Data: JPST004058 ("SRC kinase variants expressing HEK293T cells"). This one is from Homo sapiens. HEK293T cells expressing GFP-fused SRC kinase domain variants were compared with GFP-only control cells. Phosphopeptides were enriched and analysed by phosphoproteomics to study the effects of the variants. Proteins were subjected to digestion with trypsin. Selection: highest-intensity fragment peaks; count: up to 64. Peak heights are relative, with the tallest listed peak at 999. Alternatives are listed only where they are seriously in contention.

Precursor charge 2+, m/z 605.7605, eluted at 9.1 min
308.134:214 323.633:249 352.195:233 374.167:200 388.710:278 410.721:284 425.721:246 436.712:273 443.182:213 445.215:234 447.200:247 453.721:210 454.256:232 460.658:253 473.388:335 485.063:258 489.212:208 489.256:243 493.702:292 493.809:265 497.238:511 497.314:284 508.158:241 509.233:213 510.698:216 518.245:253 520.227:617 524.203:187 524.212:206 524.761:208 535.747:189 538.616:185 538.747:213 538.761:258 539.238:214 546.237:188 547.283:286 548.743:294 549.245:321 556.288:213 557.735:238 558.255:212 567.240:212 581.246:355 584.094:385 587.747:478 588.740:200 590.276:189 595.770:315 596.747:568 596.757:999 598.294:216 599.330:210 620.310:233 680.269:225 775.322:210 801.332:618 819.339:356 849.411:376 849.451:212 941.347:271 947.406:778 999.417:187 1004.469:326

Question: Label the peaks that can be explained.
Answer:
ion	m/z
y6	590.276
y8²⁺ +KS(+79.97)	443.182
y10²⁺ +PG	520.227
y11²⁺ +G	548.743
b9	819.339
b10 +Q	947.406
b12²⁺ +GS	546.237
y4-H2O	374.167
b5-H2O	308.134
b8-H3PO4	620.310
b9-H2O	801.332
b10-H3PO4	849.411
b11-H3PO4²⁺	453.721
b11-H2O²⁺	493.702
b12-H3PO4²⁺	497.238
precursor-H2O²⁺	596.757
y11²⁺ isotope	549.245

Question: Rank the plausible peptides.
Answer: GGGPGKS(+79.97)PTQGST
ID confidence: 99%

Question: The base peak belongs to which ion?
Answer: The ion precursor-H2O²⁺ accounts for m/z 596.757: the whole peptide after loss of water.

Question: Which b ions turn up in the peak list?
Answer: b9, b10 and b12.